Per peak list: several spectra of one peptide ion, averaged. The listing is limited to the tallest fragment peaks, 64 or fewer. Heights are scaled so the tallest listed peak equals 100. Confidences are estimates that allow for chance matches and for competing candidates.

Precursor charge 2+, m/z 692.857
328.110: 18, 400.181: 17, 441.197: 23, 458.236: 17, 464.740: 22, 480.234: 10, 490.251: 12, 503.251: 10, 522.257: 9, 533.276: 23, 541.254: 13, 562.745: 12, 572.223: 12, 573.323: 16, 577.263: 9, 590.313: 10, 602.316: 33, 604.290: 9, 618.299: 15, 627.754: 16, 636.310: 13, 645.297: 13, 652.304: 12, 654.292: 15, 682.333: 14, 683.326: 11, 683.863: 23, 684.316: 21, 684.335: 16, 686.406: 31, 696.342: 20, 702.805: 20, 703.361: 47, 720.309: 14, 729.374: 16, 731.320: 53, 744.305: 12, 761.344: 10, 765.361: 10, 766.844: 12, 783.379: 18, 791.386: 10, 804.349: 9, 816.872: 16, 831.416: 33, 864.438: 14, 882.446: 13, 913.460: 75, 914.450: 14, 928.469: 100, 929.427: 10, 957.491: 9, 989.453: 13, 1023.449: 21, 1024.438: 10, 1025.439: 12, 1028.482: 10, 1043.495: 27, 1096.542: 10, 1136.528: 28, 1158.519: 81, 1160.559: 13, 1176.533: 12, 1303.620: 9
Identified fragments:
  503.251 y4
  602.316 y5
  703.361 y6
  831.416 y7
  928.469 y8
  464.740 y8(2+)
  1043.495 y9
  522.257 y9(2+)
  1158.519 y10
  636.310 y11(2+)
  682.333 b6
  783.379 b7
  882.446 b8
  765.361 b7-H2O
  864.438 b8-H2O
  684.335 parent-NH3(2+)
  328.110 int. DDP
  441.197 int. IDDP
  683.326 b6 13C
Ranked matches:
  LIDDPQTVVNN(+0.98)R	0.55
  LIDDPQTVVN(+0.98)NR	0.45

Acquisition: The biological source of the sample is Zea mays. Fragmentation by CID.